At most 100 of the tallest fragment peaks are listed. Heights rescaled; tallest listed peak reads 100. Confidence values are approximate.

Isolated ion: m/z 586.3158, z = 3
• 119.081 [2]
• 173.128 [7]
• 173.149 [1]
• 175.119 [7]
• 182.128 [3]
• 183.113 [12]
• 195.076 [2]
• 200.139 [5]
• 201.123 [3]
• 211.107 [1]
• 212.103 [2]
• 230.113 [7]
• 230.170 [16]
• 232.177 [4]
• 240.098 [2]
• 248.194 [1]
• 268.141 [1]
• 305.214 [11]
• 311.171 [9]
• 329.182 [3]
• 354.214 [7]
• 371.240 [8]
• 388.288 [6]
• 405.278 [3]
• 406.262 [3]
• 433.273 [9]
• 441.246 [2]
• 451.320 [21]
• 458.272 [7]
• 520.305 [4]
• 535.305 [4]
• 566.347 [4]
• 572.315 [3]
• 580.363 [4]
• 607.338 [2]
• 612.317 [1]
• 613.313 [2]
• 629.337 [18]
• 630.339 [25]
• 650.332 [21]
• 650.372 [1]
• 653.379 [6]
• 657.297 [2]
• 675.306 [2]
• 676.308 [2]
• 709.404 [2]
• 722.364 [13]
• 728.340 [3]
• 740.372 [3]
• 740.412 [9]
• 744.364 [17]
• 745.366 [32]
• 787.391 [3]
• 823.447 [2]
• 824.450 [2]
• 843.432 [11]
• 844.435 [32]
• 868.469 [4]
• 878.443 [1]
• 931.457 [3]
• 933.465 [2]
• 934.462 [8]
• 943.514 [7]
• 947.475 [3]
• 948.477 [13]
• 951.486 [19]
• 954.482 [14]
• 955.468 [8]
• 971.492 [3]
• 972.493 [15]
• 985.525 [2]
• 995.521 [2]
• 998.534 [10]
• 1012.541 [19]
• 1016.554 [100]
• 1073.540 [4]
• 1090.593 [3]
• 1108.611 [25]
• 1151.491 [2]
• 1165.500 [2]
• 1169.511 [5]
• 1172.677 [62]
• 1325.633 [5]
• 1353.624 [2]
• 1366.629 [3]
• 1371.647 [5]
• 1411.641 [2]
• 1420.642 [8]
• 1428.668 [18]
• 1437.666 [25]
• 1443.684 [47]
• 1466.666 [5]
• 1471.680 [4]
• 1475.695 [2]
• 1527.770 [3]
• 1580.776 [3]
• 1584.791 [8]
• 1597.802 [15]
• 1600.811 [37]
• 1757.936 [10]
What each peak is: 305.214 (tag ion), 406.262 (b1), 451.320 (y1), 535.305 (b2), 580.363 (y2), 650.332 (b3), 709.404 (y3), 823.447 (y4)
Peptide call: [TMTpro]-TEDQRNEEK[TMTpro]
Match probability: 0.90
PTMs: a TMTpro tag on the N-terminus and a TMTpro tag on K9
Mass error: +0.4 ppm
Residues whose order the peaks leave open: Q4-R5

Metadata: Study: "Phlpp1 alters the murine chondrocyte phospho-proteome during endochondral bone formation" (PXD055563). The analysed material came from Mus musculus. Sample details: material: chondrocytes; extract: total protein (unenriched); fraction: 01. Digestion of the proteins employed trypsin. Analysis was carried out on Orbitrap Fusion Lumos.